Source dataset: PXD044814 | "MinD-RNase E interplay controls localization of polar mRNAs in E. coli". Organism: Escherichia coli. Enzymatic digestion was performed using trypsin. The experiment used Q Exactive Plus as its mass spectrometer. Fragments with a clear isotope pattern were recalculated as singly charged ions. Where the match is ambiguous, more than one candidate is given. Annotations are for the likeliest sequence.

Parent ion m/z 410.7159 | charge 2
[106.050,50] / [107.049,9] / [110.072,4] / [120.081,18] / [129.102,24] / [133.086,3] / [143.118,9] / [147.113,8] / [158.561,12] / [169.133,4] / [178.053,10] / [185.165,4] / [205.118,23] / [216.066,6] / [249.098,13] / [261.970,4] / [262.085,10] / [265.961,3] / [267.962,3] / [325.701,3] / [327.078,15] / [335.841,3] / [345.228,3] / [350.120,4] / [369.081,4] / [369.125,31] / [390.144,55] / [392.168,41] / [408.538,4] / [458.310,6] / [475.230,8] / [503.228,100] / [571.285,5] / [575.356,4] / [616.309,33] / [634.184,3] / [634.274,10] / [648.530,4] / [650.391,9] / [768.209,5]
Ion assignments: 106.050 y_1 | 205.118 y_2 | 262.085 b_2 | 390.144 b_3 | 503.228 b_4 | 616.309 b_5 | 475.230 a_4
Sequences that fit:
1. M[Oxidation]NQLLVS: strong
Modifications: oxidation on M1; Formula: C34H61N9O12S; Calculated monoisotopic mass: 819.4160 Da; Error: +1.5 ppm; Intensity explained: 49%; Backbone bonds with an ion: 5 of 6; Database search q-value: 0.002; Protein match: Chaperone protein HtpG (htpG, P0A6Z5); Precursor neutral mass: 819.417 Da